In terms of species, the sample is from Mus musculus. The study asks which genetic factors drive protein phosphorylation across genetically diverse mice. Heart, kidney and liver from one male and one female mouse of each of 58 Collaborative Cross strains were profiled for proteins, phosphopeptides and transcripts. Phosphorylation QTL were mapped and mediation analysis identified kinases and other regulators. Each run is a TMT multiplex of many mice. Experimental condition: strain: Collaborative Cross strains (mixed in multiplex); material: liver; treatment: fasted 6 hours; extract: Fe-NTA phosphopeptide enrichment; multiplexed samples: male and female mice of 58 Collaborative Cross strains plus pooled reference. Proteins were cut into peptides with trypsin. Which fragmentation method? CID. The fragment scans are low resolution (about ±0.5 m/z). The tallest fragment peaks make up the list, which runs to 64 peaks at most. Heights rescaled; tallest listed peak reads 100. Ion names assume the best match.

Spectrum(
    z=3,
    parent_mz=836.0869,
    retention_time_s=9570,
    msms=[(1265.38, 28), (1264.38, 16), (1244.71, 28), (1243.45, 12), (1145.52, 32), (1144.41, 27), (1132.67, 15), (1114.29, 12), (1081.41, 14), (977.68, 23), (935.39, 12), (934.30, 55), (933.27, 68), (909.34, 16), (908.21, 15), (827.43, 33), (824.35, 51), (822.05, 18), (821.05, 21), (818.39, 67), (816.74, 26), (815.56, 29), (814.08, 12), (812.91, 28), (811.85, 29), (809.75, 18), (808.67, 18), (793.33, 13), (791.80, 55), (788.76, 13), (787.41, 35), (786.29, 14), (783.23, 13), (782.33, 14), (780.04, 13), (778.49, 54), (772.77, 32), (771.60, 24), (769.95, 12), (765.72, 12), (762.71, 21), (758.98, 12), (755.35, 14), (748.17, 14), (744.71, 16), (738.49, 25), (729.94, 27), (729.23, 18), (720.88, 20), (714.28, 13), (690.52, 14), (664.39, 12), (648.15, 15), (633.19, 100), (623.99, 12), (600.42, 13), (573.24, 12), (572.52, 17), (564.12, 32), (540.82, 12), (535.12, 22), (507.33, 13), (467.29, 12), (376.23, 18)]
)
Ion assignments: y4 = 535.12, y5 +L = 648.15, y8 +PST = 933.27, y8++ = 467.29, y9++ +F = 540.82, y11++ +PS = 633.19, y13++ +S(+79.97)L = 772.77, b4 = 600.42, b13++ = 787.41, b13-H3PO4++ = 738.49, b13-H2O++ = 778.49, b17-H2O++ = 977.68, b19-H2O++ = 1114.29
Likeliest peptide: (+229.16)-SALVTSSSS(+79.97)LPSFPSTLSWSR - 0.25; alternatively (+229.16)-SALVTSSS(+79.97)SLPSFPSTLSWSR - 0.20; alternatively (+229.16)-SALVTSS(+79.97)SSLPSFPSTLSWSR - 0.15; alternatively (+229.16)-SALVTS(+79.97)SSSLPSFPSTLSWSR - 0.15
Too few site-determining ions to place the modification firmly.
Precursor neutral mass: 2505.239 Da